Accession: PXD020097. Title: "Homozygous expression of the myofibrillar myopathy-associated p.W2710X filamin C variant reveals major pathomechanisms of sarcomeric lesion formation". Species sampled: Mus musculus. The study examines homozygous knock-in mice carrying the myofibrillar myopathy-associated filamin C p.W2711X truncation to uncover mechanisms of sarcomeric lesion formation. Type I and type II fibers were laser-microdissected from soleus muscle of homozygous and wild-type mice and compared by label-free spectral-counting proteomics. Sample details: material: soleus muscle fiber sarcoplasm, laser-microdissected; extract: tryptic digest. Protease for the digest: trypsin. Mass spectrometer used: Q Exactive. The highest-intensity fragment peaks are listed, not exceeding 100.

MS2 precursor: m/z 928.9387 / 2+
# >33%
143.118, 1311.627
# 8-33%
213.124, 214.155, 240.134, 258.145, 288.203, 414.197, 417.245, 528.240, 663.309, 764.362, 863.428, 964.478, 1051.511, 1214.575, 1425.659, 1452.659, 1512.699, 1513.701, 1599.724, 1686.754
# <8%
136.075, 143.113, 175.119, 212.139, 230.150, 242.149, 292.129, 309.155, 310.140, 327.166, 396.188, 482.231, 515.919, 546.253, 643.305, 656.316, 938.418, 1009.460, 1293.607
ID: (cam)-ISSSNPYSTVTMDELR 75%
Peak identities: imm(Y) = 136.075 | a1 = 143.118 | y1 = 175.119 | a2 = 230.150 | b2-H2O = 240.134 | b2 = 258.145 | y2 = 288.203 | b3-H2O = 327.166 | b4-H2O = 414.197 | y3 = 417.245 | b5-H2O = 528.240 | b5 = 546.253 | b6 = 643.305 | y11++ = 656.316 | y5 = 663.309 | y6 = 764.362 | y7 = 863.428 | y8 = 964.478 | y9 = 1051.511 | y10 = 1214.575 | y11-H2O = 1293.607 | y11 = 1311.627 | y12 = 1425.659 | y13 = 1512.699 | y13 13C = 1513.701 | y14 = 1599.724 | y15 = 1686.754